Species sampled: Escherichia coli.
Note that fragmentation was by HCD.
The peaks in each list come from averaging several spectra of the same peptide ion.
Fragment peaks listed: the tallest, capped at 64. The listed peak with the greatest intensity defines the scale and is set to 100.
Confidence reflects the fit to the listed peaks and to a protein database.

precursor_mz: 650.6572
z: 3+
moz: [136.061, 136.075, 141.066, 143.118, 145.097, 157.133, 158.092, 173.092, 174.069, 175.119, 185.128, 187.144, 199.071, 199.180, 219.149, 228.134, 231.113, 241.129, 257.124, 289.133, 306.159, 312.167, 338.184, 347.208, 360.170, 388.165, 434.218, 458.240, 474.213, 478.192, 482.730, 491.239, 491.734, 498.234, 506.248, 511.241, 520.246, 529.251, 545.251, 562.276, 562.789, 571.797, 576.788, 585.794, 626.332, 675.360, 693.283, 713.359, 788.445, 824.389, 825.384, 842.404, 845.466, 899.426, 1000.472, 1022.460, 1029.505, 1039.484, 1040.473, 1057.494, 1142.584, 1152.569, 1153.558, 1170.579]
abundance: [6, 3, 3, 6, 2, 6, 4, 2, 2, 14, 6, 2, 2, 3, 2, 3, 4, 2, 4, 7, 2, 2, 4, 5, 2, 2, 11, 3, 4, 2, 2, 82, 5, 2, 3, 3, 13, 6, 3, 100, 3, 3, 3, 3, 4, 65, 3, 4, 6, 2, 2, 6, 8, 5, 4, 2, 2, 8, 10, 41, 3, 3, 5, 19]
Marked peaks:
175.119	y1
306.159	y2
434.218	y4
491.239	y5
562.276	y6
675.360	y7
338.184	y7++
788.445	y8
845.466	y9
506.248	b4
158.092	y1-NH3
289.133	y2-NH3
474.213	y5-NH3
545.251	y6-NH3
360.170	b3-H2O
219.149	a2
157.133	int(IA-CO)
185.128	int(IA)
257.124	int(AGGA)
Candidate sequences:
  VFMQPASE[+57.0215]GTGIIAGGAMR (60%)
  VFM[+57.0215]QPASEGTGIIAGGAMR (30%)
  [+57.0215]-VFMQPASEGTGIIAGGAMR (10%)
Source protein: Small ribosomal subunit protein uS5 (rpsE, P0A7W1)
Position in protein: 94-112